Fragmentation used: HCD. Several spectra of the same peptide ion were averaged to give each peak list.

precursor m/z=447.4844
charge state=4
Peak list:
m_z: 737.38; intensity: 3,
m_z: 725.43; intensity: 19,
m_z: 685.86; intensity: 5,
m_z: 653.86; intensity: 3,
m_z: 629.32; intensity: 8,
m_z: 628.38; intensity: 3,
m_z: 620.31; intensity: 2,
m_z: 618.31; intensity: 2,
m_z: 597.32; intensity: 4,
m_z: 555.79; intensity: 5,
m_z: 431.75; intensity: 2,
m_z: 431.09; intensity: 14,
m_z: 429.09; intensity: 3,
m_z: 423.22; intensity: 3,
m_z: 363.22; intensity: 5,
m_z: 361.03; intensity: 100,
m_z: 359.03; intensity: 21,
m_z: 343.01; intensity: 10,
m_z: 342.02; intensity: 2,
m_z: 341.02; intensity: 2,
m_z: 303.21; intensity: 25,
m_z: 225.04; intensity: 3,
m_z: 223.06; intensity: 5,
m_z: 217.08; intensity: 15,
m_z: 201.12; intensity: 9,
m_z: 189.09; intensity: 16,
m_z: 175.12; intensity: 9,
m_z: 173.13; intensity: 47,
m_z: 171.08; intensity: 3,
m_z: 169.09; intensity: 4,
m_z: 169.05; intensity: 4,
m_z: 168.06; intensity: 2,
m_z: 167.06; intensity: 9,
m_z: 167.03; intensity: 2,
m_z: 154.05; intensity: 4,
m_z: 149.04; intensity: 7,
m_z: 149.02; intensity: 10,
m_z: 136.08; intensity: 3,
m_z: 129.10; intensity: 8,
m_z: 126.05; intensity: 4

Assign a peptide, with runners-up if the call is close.
SLSELFM[Oxidation]THPPLDKR - almost certain, 99%

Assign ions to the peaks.
y1 (175.12) | y2 (303.21) | y5 (628.38) | y6 (725.43) | y6^2+ (363.22) | y7^2+ (431.75) | y9^2+ (555.79) | y10^2+ (629.32) | y11^2+ (685.86) | b2 (201.12) | y10-CH4SO^2+ (597.32) | y10-H2O^2+ (620.31) | y11-CH4SO^2+ (653.86) | a2 (173.13) | int(PPLD) (423.22)